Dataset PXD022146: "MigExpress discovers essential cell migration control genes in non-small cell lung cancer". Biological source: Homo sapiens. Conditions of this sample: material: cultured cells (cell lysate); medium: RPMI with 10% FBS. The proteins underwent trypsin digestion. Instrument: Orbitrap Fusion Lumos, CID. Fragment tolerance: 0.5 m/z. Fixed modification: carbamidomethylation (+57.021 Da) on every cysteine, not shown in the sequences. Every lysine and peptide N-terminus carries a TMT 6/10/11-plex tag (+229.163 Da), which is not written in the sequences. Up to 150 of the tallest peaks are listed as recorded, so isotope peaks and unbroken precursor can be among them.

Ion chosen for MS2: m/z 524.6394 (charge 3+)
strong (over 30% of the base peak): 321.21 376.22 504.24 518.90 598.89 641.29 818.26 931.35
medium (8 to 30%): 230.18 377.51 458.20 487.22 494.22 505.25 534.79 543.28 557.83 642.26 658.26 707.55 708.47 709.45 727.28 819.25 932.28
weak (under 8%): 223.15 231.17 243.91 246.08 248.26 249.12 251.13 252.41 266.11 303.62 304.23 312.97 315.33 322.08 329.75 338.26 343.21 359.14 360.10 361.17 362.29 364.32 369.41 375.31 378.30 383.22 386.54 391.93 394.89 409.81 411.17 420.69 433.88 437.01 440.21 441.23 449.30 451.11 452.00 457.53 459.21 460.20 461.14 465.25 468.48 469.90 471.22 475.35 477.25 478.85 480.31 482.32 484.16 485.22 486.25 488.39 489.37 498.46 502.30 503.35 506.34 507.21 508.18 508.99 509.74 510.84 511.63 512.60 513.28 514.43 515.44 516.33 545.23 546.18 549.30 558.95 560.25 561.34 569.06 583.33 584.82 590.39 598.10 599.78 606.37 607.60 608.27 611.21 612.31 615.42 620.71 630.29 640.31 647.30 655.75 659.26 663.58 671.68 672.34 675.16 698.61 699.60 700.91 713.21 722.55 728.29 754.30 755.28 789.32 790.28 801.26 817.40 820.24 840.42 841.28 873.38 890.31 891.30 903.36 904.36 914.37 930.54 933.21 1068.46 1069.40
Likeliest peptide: LDSLCLHQK
Chance of being right: 99%
Precursor mass error: +3.6 ppm
Species: Homo sapiens
Observed mass: 1570.896 Da
Residues the ladder does not order: none
Ions assigned:
376.22 y1 +K
504.24 y2 +Q
641.29 y3 +H
754.30 y4 +L
377.51 y4^2
514.43 y6^2 +LC
557.83 y7^2 +S
615.42 y8^2 +D
343.21 b1 +L
458.20 b2 +D
545.23 b3 +S
658.26 b4 +L
329.75 b4^2
818.26 b5 +C
931.35 b6 +L
534.79 b7^2 +H
598.89 b8^2 +Q
486.25 y2-H2O
487.22 y2-NH3
640.31 b4-H2O
518.90 p-H2O^3
459.21 b2 isotope
488.39 y2-NH3 isotope
505.25 y2 isotope
546.18 b3 isotope
642.26 y3 isotope
659.26 b4 isotope
755.28 y4 isotope
819.25 b5 isotope
932.28 b6 isotope